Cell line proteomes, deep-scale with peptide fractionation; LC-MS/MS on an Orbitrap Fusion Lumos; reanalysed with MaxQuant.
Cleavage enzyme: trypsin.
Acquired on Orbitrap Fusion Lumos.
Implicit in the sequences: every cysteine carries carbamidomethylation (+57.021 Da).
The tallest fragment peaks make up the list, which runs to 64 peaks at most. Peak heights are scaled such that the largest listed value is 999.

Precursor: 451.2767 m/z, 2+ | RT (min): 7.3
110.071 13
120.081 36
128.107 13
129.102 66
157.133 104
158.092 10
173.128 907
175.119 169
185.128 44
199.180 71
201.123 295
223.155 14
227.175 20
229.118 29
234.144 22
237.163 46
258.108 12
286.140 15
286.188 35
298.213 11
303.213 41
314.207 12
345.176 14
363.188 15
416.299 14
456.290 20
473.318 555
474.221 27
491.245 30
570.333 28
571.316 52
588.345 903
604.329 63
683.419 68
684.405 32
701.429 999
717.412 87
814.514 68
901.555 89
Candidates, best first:
1) SLIDGKIR, 0.95
2) SLIDGIKR, 0.05
The peaks leave doubt about the order of one residue pair.
Chemical formula: C39H72N12O12 | Mass error: -0.5 ppm | Matched intensity: 85% | Backbone bonds with an ion: 6 of 7 | Order not fixed by the main ion series: K6-I7
Fragment assignments (top candidate): 158.092 y1-NH3; 173.128 a2; 175.119 y1; 199.180 internal-LI-CO; 201.123 b2; 227.175 internal-LI; 229.118 internal-ID; 237.163 y4++; 286.140 internal-IDG; 314.207 b3; 416.299 y3; 456.290 y4-NH3; 473.318 y4; 570.333 y5-H2O; 571.316 y5-NH3; 588.345 y5; 683.419 y6-H2O; 684.405 y6-NH3; 701.429 y6; 814.514 y7